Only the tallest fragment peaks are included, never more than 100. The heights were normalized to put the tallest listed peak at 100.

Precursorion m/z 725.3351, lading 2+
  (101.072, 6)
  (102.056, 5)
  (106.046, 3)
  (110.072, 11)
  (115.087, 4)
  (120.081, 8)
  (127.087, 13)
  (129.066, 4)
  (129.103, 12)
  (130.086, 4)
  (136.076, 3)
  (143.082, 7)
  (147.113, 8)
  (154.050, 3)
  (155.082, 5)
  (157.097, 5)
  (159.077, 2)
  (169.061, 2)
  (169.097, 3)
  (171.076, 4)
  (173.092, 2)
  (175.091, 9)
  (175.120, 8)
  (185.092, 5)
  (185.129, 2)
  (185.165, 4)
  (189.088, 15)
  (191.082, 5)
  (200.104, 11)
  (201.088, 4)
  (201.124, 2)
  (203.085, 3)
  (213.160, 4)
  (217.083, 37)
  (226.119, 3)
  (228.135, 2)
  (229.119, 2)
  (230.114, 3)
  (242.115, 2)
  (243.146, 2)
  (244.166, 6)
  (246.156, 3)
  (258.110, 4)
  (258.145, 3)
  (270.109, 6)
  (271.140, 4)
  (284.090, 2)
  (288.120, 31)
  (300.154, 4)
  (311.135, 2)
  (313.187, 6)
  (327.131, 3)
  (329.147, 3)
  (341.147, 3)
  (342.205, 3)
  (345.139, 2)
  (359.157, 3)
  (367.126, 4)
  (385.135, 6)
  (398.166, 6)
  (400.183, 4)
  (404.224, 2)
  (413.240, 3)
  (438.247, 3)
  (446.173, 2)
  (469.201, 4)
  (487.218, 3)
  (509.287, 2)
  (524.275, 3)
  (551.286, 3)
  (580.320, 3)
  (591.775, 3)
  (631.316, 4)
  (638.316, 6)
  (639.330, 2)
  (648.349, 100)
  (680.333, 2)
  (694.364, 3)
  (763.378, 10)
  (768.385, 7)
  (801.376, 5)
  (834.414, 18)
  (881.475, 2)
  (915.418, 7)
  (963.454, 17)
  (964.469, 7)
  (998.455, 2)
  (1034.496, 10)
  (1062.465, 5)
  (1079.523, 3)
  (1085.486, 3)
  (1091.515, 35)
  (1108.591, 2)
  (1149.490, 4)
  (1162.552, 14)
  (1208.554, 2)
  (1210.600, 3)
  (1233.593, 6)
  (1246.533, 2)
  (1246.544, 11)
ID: SEAAGAEADPFGTAR
How sure: 99%
Modifications: none
Molecular formula: C60H92N18O24
Monoisotopic mass: 1448.6532 Da
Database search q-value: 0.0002
Measured neutral mass: 1448.656 Da
Order taken from the database: S1-E2, P10-F11, G12-T13
Fragment assignments:
648.349 y6
217.083 b2
1091.515 y11
288.120 b3
834.414 y8
963.454 y9
189.088 a2
1162.552 y12
200.104 int AAG
763.378 y7
1034.496 y10
175.120 y1
120.081 immonium F
143.082 int AA
398.166 b5-H2O
1233.593 y13
101.072 int AG-CO
270.109 b3-H2O
155.082 int TA-H2O
102.056 immonium E
115.087 int AA-CO
271.140 int AAGA
469.201 b6-H2O
129.066 int AG
201.088 int EA
258.110 int GAE
631.316 y6-NH3
359.157 b4
230.114 int GTA
246.156 y2
329.147 int EAAG
341.147 b4-H2O
487.218 b6
404.224 y4
173.092 int TA
159.077 int GT

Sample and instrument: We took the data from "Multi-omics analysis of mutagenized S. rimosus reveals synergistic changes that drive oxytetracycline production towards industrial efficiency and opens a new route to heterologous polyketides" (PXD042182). Organism of origin: Streptomyces rimosus subsp. rimosus. Sample details: material: cells. The digesting enzyme was trypsin. MS used: Q Exactive HF. Processing: isotope clusters collapsed and converted to charge 1; other peaks left as measured.